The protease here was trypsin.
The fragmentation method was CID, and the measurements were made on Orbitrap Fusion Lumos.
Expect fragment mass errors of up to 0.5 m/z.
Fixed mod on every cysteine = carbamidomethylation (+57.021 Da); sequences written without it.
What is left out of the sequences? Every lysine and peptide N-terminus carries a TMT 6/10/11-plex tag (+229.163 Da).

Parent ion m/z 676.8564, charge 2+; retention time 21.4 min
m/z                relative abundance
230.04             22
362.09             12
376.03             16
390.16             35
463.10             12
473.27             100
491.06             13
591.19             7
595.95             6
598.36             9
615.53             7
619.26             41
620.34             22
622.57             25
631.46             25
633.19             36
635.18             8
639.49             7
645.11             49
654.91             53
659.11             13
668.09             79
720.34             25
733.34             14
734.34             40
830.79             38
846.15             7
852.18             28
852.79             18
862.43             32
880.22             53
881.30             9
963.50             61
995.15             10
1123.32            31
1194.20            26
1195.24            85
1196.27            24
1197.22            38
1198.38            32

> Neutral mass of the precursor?
It is 1351.698 Da, since (m/z − 1.00728) × 2 gives that value.

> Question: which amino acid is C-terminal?
K, that is, lysine.

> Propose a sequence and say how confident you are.
CTQTCPK
Confidence: firm
Could also be: nothing close

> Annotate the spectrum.
473.27 y2, 668.09 p-H2O²⁺, 963.50 y6, 880.22 b5, 619.26 b3, 734.34 y4, 633.19 y3, 390.16 b1, 862.43 y5, 720.34 b4, 620.34 b3 isotope, 491.06 b2, 362.09 a1, 463.10 a2, 881.30 b5 isotope, 591.19 a3